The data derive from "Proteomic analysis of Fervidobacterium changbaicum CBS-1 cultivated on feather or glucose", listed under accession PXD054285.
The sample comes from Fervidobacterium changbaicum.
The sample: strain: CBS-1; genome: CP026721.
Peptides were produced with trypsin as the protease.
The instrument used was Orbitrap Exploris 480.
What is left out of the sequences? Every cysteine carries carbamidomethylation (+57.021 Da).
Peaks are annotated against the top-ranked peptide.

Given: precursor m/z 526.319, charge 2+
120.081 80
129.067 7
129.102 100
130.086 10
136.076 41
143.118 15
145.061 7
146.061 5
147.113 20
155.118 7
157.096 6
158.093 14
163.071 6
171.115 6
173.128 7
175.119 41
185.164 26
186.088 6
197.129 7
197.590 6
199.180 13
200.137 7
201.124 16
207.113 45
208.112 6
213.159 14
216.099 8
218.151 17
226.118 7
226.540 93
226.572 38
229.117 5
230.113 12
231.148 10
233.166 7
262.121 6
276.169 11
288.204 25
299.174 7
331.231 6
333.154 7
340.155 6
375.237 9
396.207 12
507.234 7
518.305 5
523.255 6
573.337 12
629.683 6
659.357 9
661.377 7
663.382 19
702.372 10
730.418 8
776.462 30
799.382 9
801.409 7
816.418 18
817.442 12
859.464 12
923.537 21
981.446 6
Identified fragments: {"y1 +K": 147.113, "y2 +A": 218.151, "y3 +L": 331.231, "y6 +ANF": 663.382, "y7 +I": 776.462, "y8 +F": 923.537, "b2 +KF": 276.169, "y1-H2O": 129.102, "y1-NH3": 130.086, "y2-H2O": 200.137, "y2-NH3": 201.124, "int(ANF)": 333.154, "Imm-F": 120.081}
Candidates, best first:
* KFIANFLAK, 0.99
Theoretical neutral mass: 1050.6226 Da
Bond coverage: 6 of 8
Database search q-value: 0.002
Precursor neutral mass: 1050.623 Da
Order taken from the database: A4-F6